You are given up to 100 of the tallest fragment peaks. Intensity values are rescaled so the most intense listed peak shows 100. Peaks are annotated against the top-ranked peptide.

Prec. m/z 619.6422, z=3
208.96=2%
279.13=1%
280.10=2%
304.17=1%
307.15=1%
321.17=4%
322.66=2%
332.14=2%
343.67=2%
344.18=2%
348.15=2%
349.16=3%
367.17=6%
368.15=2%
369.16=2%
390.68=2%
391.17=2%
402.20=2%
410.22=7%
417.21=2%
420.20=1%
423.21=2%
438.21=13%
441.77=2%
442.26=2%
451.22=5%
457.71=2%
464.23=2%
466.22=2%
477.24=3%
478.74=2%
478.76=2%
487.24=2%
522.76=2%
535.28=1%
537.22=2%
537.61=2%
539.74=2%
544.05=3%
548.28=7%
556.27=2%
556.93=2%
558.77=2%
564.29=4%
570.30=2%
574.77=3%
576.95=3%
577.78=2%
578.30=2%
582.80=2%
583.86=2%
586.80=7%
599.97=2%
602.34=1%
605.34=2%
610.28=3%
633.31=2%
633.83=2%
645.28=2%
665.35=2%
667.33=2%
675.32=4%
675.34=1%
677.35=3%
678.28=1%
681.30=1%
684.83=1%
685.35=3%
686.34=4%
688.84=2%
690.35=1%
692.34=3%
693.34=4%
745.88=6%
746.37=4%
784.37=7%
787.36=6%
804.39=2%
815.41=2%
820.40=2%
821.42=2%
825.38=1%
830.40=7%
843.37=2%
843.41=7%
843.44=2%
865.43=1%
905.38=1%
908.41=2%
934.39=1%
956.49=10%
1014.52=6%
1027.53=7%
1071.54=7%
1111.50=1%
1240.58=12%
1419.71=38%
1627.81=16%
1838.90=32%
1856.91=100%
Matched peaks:
y4 477.24
y5 +A 548.28
y6 +H 685.35
y8 +GT 843.41
y9 +L 956.49
y9++ 478.74
y10 +A 1027.53
y11++ +H 582.80
y12++ +T 633.31
y14 +PG 1419.71
y15++ +A 745.88
y16 +H 1627.81
b4 367.17
b5 +A 438.21
b8 +PGT 693.34
b9 +H 830.40
b10++ +A 451.22
b11 +L 1014.52
b12 +G 1071.54
b13++ +T 586.80
y6-H2O 667.33
y8-H2O 825.38
b4-H2O 349.16
b5-H2O 420.20
b8-H2O 675.32
b13-H2O++ 577.78
b16-NH3++ 746.37
a5 410.22
precursor 1856.91
Proposed peptide: AGTHAPGTHALGTHAQSSR
ID confidence: high
Precursor error: +0.5 ppm
Matched intensity: 60%
Bond coverage: 12 of 18
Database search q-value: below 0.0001
Source protein: Basic proline-rich protein (BruAb1_1043, Q57D92)
Protein's organism: Brucella abortus
Residues whose order the peaks leave open: A1-T3, P6-G7, Q16-R19

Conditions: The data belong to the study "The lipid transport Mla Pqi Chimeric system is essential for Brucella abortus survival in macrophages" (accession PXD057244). Organism of origin: Brucella abortus. Conditions of this sample: material: cell lysate; extract: Strep-tag affinity pull-down of MpcA (MagStrep XT beads). Protein cleavage by trypsin. Source instrument: timsTOF Pro.